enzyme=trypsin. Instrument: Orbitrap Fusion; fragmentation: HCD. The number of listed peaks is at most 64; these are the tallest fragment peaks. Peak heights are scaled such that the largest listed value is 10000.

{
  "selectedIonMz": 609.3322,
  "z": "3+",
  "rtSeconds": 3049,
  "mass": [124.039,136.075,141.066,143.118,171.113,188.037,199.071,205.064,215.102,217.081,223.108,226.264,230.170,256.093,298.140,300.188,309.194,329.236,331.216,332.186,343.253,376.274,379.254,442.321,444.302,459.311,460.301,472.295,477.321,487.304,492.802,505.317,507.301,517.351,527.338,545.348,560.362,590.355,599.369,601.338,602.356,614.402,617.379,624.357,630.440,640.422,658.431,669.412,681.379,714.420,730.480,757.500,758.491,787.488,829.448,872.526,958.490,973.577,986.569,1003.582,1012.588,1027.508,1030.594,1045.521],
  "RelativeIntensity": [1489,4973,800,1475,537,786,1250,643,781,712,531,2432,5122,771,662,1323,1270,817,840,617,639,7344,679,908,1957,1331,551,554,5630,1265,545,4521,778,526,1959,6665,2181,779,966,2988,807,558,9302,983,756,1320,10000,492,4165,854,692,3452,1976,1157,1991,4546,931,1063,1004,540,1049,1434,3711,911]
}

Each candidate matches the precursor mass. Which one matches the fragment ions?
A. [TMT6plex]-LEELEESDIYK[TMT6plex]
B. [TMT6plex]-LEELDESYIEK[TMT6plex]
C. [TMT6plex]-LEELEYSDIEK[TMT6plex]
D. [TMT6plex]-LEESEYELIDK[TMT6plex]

Answer: B ([TMT6plex]-LEELDESYIEK[TMT6plex]). For the b and y ions, the match counts are 5 for A, 9 for B, 6 for C and 4 for D.

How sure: 99%
Marked peaks: 376.274 -> y1, 505.317 -> y2, 343.253 -> b1, 472.295 -> b2, 601.338 -> b3, 714.420 -> b4, 829.448 -> b5, 958.490 -> b6, 1045.521 -> b7, 487.304 -> y2-H2O, 1027.508 -> b7-H2O, 444.302 -> a2, 136.075 -> immonium Y, 230.170 -> intact tag